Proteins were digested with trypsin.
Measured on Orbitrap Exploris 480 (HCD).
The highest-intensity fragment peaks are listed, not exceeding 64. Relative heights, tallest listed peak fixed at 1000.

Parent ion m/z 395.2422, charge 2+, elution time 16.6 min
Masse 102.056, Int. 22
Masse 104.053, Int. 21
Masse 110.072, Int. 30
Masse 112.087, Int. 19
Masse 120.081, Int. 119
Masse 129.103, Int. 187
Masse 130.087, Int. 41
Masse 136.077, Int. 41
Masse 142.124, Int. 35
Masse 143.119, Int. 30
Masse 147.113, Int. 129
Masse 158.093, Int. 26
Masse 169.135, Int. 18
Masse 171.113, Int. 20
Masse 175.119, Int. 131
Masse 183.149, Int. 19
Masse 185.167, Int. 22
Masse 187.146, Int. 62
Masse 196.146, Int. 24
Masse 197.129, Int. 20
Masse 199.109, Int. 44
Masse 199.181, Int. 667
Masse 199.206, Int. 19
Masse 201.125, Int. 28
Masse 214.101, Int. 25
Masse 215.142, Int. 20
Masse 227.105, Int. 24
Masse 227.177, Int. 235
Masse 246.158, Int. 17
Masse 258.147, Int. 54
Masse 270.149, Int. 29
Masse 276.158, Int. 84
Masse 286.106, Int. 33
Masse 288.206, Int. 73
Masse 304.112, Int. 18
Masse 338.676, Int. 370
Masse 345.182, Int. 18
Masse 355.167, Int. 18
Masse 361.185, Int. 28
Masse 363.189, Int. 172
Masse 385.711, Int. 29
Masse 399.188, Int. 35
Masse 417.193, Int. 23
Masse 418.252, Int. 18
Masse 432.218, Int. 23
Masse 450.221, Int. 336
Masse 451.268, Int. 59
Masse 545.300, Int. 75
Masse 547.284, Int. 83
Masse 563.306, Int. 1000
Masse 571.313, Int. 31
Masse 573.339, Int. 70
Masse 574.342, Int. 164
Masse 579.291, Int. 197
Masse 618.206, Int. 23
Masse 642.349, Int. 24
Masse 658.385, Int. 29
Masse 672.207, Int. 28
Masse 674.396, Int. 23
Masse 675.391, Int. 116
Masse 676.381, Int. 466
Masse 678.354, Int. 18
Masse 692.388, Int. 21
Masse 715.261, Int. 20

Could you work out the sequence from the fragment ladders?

The precursor sits at m/z 395.2422 with charge 2+, so the neutral mass is 788.470 Da.

In the y series, reading runs from the C-terminus and begins at water plus a proton (19.018):
y1 147.113: +128.095 = K
y2 276.158: +129.045 = E
y3 363.189: +87.031 = S
y4 450.221: +87.032 = S
y5 563.306: +113.085 = L/I
Taking the last y ion from MH+ leaves 226.17 = a mass that would fit L/I + L/I

Putting the steps together: [226.17]LSSEK. This is not a full sequence. Any L could be I.

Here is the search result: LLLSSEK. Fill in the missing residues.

Gap 226.17 -> LL (226.168)
Whole peptide: calculated 788.464 Da, measured 788.470.

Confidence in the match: near certain, 99%
Fragment annotation:
  147.113 y1
  276.158 y2
  363.189 y3
  450.221 y4
  563.306 y5
  227.177 b2
  129.103 y1-H2O
  130.087 y1-NH3
  258.147 y2-H2O
  345.182 y3-H2O
  545.300 y5-H2O
  658.385 y6-H2O
  199.181 a2
  201.125 internal LS
  102.056 imm(E)